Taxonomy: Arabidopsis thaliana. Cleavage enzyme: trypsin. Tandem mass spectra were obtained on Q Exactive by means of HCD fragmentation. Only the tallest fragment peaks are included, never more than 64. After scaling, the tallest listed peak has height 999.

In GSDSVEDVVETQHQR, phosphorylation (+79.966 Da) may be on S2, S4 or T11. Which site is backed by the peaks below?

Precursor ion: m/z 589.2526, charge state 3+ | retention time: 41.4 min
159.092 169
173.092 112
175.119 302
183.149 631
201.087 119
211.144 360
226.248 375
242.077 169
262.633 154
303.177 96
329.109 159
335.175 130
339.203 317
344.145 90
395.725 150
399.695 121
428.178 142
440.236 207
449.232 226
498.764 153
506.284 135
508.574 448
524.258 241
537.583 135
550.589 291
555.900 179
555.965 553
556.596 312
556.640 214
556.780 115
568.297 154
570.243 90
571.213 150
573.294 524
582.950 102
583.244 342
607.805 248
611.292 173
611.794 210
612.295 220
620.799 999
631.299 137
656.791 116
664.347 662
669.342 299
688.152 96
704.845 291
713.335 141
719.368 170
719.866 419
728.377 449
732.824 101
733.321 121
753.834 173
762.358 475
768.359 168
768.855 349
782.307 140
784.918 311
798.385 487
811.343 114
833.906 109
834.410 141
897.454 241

The ion evidence from y12^2+ at 753.834 and y13^2+ at 811.343 matches a modified S4 and not a modification on S2. Checked against y10^2+ at 620.799, y5 at 669.342 and y6 at 798.385: S4 fits, no fit for T11. S4 is the modified position, so the peptide reads GSDS(+79.97)VEDVVETQHQR.

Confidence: 99%
Peak assignments: y1 = 175.119, b3-18 = 242.077, y2 = 303.177, b4-98 = 329.109, y5^2+ = 335.175, int. VED = 344.145, y6^2+ = 399.695, b5-98 = 428.178, y3 = 440.236, y7^2+ = 449.232, y8^2+ = 498.764, parent-98^3+ = 556.596, y4 = 568.297, y14^3+ = 570.243, parent-18^3+ = 583.244, y10-18^2+ = 611.794, y10-18^2+ isotope = 612.295, y10^2+ = 620.799, y5 = 669.342, y12-98^2+ = 704.845, y12^2+ = 753.834, y13-98^2+ = 762.358, y6 = 798.385, y13^2+ = 811.343, y7 = 897.454